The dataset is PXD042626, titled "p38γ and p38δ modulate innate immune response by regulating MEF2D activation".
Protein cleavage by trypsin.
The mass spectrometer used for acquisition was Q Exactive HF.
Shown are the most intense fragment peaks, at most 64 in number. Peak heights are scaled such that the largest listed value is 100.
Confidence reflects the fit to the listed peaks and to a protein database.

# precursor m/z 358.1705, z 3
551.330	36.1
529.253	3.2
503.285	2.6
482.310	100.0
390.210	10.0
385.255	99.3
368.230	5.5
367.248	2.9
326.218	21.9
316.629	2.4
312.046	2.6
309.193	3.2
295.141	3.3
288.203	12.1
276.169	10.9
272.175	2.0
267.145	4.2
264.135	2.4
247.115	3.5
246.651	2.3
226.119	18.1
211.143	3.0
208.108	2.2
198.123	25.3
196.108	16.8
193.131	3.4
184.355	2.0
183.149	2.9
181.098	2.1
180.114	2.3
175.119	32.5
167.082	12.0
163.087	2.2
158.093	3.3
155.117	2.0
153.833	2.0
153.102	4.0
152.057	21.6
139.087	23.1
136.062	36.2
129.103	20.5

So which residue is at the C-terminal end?
Arginine, R.

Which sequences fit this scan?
{"KS(+79.97)KS(+79.97)PPLR": "99%"}

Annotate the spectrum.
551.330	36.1 y5-H3PO4
529.253	3.2 ?
503.285	2.6 ?
482.310	100.0 y4
390.210	10.0 ?
385.255	99.3 y3
368.230	5.5 y3-NH3
367.248	2.9 y3-H2O
326.218	21.9 b3-H3PO4
316.629	2.4 ?
312.046	2.6 ?
309.193	3.2 ?
295.141	3.3 ?
288.203	12.1 y2
276.169	10.9 y5-H3PO4²⁺
272.175	2.0 ?
267.145	4.2 ?
264.135	2.4 ?
247.115	3.5 b4-H3PO4²⁺
246.651	2.3 ?
226.119	18.1 ?
211.143	3.0 int PL
208.108	2.2 ?
198.123	25.3 b2-H3PO4
196.108	16.8 ?
193.131	3.4 y3²⁺
184.355	2.0 ?
183.149	2.9 int PL-CO
181.098	2.1 ?
180.114	2.3 ?
175.119	32.5 y1
167.082	12.0 ?
163.087	2.2 ?
158.093	3.3 y1-NH3
155.117	2.0 ?
153.833	2.0 ?
153.102	4.0 ?
152.057	21.6 ?
139.087	23.1 ?
136.062	36.2 ?
129.103	20.5 ?

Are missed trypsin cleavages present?
2, located after K1 and K3.

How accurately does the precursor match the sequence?
Theoretical m/z 358.1699; mass error +1.6 ppm.

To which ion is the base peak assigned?
m/z 482.310 corresponds to y4, i.e. the last 4 residues (PPLR), charge 1+.

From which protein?
Serine/threonine-protein kinase PRP4 homolog (Prp4k, Q61136), residues 239 to 246; number of other genes with the same peptide: 1.